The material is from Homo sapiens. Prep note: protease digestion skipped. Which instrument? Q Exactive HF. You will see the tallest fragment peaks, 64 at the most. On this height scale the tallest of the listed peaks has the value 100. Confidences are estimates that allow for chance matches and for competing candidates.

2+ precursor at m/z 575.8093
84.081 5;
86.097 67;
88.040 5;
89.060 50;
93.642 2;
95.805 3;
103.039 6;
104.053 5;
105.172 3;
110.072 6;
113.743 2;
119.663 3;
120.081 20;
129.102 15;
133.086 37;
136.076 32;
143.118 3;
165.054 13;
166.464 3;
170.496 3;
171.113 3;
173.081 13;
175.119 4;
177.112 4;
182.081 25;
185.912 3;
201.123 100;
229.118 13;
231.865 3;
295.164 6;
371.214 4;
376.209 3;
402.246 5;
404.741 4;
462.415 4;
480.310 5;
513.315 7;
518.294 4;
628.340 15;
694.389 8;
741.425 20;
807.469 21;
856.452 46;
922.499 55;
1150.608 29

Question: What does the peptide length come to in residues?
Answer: Its length is 9 residues.

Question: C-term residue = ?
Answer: Tyrosine, Y.

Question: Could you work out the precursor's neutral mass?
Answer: 1149.604 Da [(m/z − 1.00728) × 2].

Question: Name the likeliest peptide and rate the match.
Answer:
  DIDIRKDLY, high

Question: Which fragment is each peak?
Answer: 84.081 [immonium K-NH3]; 86.097 [immonium L/I]; 88.040 [a1]; 136.076 [immonium Y]; 182.081 [y1]; 201.123 [a2]; 229.118 [b2]; 295.164 [y2]; 371.214 [b6++]; 513.315 [internal DIRK]; 518.294 [y8++]; 694.389 [y5]; 741.425 [b6]; 807.469 [y6]; 856.452 [b7]; 922.499 [y7]; 1150.608 [p]

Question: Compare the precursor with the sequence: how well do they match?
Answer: m/z (calc) = 575.8088; error = +0.9 ppm.